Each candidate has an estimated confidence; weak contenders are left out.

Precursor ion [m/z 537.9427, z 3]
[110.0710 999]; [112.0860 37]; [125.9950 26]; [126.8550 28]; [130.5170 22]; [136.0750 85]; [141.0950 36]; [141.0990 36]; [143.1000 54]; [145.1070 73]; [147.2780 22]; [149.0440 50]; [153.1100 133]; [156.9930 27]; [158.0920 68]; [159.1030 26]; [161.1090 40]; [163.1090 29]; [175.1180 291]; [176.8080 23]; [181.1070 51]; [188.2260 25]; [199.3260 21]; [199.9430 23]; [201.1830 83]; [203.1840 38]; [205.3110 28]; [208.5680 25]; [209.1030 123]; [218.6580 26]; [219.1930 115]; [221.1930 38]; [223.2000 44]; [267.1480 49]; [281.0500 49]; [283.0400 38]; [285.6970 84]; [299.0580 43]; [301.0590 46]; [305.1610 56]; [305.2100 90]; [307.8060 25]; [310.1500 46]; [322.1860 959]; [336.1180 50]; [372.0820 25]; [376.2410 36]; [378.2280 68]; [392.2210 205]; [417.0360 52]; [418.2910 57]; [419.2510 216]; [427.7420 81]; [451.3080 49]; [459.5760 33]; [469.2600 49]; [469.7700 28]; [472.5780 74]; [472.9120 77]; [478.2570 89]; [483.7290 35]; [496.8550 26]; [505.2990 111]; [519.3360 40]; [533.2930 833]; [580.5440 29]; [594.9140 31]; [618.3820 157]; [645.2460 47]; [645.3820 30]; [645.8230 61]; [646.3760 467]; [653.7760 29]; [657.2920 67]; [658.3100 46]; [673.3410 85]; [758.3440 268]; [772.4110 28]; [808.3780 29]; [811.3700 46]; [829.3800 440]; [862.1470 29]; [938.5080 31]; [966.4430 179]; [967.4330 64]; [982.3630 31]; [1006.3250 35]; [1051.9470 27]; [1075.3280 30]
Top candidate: (+304.21)-NNIHATYGDFR
P(correct): 99%
Mods: an iTRAQ 8-plex tag on the N-terminus
Monoisotopic mass: 1610.8108 Da
Explained intensity: 70%
Bond coverage: 8 of 10
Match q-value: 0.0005
Source protein: FAD/NAD(P)-binding domain-containing protein (PTTT1_LOCUS10684, A0A8J9TGN5)
Position in protein: 175-185
Peak identities:
ion	m/z
imm(H)	110.0710
y2	322.1860
b2	533.2930
b3	646.3760
y7	829.3800
y1	175.1180
y6	758.3440
b1	419.2510
b4^2	392.2210
y8	966.4430
a3	618.3820
int(HA)	209.1030
a2	505.2990
tag ion	305.2100
imm(Y)	136.0750
b5^2	427.7420
y1-NH3	158.0920
y5	657.2920
b9^2	645.8230
y2-NH3	305.1610
int(HA-CO)	181.1070
int(YGD)	336.1180
b6-H2O^2	469.2600
y7-H2O	811.3700
int(HAT)	310.1500
imm(R-NH3)	112.0860
y8^2	483.7290
b6-NH3	938.5080

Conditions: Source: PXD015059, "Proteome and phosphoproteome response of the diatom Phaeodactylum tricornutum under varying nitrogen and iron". The sample originates from Phaeodactylum tricornutum. Sample conditions: material: cells. Proteins were proteolysed with trypsin. Spectra were acquired on LTQ Orbitrap Velos.